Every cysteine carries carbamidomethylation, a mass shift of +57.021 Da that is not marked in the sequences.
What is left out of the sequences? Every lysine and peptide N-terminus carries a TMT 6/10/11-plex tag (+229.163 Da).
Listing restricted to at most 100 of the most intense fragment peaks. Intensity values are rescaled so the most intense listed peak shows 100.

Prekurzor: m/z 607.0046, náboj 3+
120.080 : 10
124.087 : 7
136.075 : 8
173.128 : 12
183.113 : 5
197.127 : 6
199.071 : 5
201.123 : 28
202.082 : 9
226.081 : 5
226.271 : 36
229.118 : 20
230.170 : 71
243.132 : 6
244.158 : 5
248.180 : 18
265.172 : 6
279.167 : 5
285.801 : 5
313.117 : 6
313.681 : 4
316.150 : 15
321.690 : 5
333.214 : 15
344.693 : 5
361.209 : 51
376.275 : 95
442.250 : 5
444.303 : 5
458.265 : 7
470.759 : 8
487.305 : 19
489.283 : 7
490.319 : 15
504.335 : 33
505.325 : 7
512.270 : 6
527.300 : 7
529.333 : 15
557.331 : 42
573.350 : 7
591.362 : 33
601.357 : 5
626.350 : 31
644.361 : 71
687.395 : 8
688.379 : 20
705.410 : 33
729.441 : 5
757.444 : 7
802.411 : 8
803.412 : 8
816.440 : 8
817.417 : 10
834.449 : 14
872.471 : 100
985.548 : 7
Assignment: MPVSIDLENSQK
Reliability: secure
Modifications: only the fixed ones
Chemical formula: C73[13C]8H137N17[15N]2O25S
Calculated mass: 1817.9963 Da
Error: -2.4 ppm
Backbone bonds with an ion: 11 of 11
Protein: Msx2-interacting protein (SPEN, Q96T58)
Species: Homo sapiens
Observed mass: 1817.992 Da
Stretches of unproven order: none
Fragment matches: 173.128 = SI-CO internal; 183.113 = SI-H2O internal; 197.127 = PV internal; 201.123 = SI internal; 202.082 = NS internal; 229.118 = ID internal; 230.170 = cleaved tag; 243.132 = LE internal; 244.158 = y2-NH3++; 316.150 = SID internal; 333.214 = a1; 344.693 = y4-NH3++; 361.209 = b1; 376.275 = y1; 458.265 = b2; 487.305 = y2-NH3; 504.335 = y2; 512.270 = PVSID internal; 529.333 = a3; 557.331 = b3; 573.350 = y3-H2O; 591.362 = y3; 626.350 = b4-H2O; 644.361 = b4; 687.395 = y4-H2O; 688.379 = y4-NH3; 705.410 = y4; 757.444 = b5; 816.440 = y5-H2O; 817.417 = y5-NH3; 834.449 = y5; 872.471 = b6; 985.548 = b7

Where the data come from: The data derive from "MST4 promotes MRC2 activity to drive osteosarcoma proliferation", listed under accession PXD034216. Organism of origin: Homo sapiens. The digest was prepared with trypsin. Instrument and fragmentation method: Orbitrap Fusion, HCD.